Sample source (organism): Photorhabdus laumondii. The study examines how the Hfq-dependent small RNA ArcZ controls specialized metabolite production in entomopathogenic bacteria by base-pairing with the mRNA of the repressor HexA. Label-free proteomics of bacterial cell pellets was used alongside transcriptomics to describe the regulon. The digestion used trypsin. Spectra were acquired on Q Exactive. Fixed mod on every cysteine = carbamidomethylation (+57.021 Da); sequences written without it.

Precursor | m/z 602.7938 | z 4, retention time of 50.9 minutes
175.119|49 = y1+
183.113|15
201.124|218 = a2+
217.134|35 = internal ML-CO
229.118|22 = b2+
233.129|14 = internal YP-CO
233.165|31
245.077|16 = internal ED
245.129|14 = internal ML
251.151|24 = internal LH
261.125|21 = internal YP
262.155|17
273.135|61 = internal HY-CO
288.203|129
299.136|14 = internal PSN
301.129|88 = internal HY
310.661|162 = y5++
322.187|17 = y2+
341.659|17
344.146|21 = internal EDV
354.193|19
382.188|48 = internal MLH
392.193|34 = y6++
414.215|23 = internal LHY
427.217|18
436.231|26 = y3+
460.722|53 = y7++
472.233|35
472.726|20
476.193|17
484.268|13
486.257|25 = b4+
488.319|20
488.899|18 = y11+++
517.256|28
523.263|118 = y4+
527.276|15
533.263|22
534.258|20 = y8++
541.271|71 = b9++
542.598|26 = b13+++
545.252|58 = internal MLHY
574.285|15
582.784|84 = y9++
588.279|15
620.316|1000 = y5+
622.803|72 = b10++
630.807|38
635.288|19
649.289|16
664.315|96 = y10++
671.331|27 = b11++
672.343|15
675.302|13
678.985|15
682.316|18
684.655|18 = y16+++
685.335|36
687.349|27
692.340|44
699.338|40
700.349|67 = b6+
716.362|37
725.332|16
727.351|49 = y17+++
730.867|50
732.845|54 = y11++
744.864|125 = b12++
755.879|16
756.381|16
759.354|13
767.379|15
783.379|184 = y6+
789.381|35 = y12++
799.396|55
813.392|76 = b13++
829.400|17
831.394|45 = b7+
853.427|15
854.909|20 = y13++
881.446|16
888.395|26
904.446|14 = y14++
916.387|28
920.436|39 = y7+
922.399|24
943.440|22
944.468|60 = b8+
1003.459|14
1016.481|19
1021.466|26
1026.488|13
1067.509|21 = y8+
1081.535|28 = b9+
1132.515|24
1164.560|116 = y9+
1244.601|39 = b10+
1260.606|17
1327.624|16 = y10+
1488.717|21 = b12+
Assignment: DLKEDVMLHYPFHYPSNFR (near certain)
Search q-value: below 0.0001; Taxon: Photorhabdus laumondii; Neutral mass: 2407.146 Da; Residues whose order the peaks leave open: D1-L2